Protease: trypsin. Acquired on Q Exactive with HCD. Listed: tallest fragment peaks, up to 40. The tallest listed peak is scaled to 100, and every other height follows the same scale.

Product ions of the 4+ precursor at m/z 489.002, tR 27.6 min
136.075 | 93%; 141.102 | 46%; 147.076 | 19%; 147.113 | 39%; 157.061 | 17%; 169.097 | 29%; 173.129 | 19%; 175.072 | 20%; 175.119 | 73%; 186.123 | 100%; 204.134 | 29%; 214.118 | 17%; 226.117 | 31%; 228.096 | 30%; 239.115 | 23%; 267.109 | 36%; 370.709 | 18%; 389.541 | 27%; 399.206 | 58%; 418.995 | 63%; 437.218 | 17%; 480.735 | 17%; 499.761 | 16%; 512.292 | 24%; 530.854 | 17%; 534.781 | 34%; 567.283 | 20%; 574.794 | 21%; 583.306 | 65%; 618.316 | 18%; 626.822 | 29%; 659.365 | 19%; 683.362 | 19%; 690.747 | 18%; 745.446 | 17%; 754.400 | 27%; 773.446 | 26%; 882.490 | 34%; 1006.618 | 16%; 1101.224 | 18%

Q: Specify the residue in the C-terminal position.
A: Residue: arginine (R).

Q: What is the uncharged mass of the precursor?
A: The expression (m/z − 1.00728) × 4 evaluates to 1951.979 Da.

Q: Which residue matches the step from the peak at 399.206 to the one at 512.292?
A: That is a gap of 113.086, so it matches leucine or isoleucine (L/I) (residue mass 113.084).

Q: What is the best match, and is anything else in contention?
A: NVSSAELSPADKNQISHR
Confidence: 0.99

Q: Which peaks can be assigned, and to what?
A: {"175.119": "y1", "399.206": "y3", "512.292": "y4", "754.400": "y6", "882.490": "y7", "534.781": "y9++", "583.306": "y10++", "626.822": "y11++", "683.362": "y12++", "214.118": "b2", "574.794": "y10-NH3++", "618.316": "y11-NH3++", "186.123": "a2", "141.102": "int(PA-CO)", "147.076": "int(SS-CO)", "157.061": "int(SS-H2O)", "169.097": "int(PA)", "175.072": "int(SS)"}

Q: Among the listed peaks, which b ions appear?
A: b2.

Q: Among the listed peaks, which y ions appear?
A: y1, y3, y4, y6, y7, y9, y10, y11 and y12.

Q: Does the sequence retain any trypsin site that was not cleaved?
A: missed=1; after K12.